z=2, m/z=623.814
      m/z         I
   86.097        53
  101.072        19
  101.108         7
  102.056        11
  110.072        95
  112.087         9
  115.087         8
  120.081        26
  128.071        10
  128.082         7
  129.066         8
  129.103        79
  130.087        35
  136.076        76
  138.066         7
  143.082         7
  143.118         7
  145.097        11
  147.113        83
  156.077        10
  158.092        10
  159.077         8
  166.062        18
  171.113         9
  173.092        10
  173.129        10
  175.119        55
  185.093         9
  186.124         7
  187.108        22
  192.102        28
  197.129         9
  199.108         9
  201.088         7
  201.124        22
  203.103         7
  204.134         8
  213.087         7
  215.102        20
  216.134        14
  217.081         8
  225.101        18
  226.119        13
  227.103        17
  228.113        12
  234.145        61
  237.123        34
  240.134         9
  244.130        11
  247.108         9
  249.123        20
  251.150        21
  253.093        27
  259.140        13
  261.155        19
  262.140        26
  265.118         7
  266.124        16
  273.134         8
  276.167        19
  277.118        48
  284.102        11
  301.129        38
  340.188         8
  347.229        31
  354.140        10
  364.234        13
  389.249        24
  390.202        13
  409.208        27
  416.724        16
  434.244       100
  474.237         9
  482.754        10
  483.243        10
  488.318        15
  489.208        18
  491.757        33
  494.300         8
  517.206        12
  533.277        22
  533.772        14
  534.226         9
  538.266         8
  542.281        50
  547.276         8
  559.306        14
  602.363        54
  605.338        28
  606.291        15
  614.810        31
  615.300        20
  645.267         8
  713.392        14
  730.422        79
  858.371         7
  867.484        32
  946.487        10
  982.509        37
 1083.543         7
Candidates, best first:
- YTDHQNVLTR	99%
Mods: none; Bond coverage: 9 of 9; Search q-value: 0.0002; Protein match: Protein containing ALS2cr12 (ALS2CR12) signature (pals-28, Q17468); Observed mass: 1245.613 Da; Stretches of unproven order: none
Interpreted peaks:
| m/z | ion |
|---|---|
| 86.097 | immonium L/I |
| 101.072 | immonium Q |
| 110.072 | immonium H |
| 112.087 | immonium R-NH3 |
| 136.076 | immonium Y |
| 158.092 | y1-NH3 |
| 175.119 | y1 |
| 217.081 | internal TD |
| 237.123 | a2 |
| 247.108 | b2-H2O |
| 253.093 | internal DH |
| 259.140 | y2-NH3 |
| 265.118 | b2 |
| 266.124 | internal HQ |
| 276.167 | y2 |
| 354.140 | internal TDH |
| 389.249 | y3 |
| 434.244 | y7++ |
| 482.754 | y8-H2O++ |
| 483.243 | y8-NH3++ |
| 488.318 | y4 |
| 489.208 | a4 |
| 491.757 | y8++ |
| 517.206 | b4 |
| 533.277 | y9-H2O++ |
| 533.772 | y9-NH3++ |
| 542.281 | y9++ |
| 602.363 | y5 |
| 614.810 | prec-H2O++ |
| 615.300 | prec-NH3++ |
| 645.267 | b5 |
| 713.392 | y6-NH3 |
| 730.422 | y6 |
| 858.371 | b7 |
| 867.484 | y7 |
| 982.509 | y8 |

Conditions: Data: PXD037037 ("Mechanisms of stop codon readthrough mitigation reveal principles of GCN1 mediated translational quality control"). Species in the dataset: Caenorhabditis elegans and Homo sapiens. Proteins were digested with trypsin. Acquisition: HCD on Q Exactive HF.